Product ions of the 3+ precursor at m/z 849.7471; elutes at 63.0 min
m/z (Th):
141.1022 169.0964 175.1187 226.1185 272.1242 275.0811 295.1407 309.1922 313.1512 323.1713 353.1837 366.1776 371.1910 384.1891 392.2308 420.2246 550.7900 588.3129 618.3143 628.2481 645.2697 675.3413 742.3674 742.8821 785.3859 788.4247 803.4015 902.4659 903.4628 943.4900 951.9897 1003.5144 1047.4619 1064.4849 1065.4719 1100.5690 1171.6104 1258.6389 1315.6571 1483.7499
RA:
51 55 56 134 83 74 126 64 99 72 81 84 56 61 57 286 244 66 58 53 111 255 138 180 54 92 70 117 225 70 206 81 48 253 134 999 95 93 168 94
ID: EAAVC(cam)NPPPQPAGSAPTNLGEQVSR
Conf.: very strong
Mods: carbamidomethylation on C5
Calculated mass: 2546.2183 Da
Bond coverage: 15 of 24
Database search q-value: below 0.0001
Source protein: Cell envelope integrity protein Cei (cei, I6Y1I5)
Taxon: Mycobacterium tuberculosis
Assigned peaks: y10 (1100.5690), int(PPPQ) (420.2246), y6 (675.3413), b10 (1064.4849), y10++ (550.7900), y18++ (903.4628), y19++ (951.9897), y13 (1315.6571), y15++ (742.3674), int(PQ) (226.1185), int(PTN-H2O) (295.1407), y8 (902.4659), b6 (645.2697), int(PTN) (313.1512), y11 (1171.6104), y15 (1483.7499), y12 (1258.6389), y7 (788.4247), b3 (272.1242), y9 (1003.5144), b4-H2O (353.1837), int(C(cam)N) (275.0811), int(PPQ) (323.1713), int(PPPQPA) (588.3129), int(APTN) (384.1891), y5 (618.3143), y1 (175.1187), b4 (371.1910), int(PA) (169.0964), b6-NH3 (628.2481), int(PA-CO) (141.1022), b10-NH3 (1047.4619)

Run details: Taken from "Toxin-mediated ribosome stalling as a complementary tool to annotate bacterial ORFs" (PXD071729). This sample is of Mycobacterium tuberculosis H37Rv origin. The proteins were cleaved with trypsin. Note that the instrument was Orbitrap Eclipse.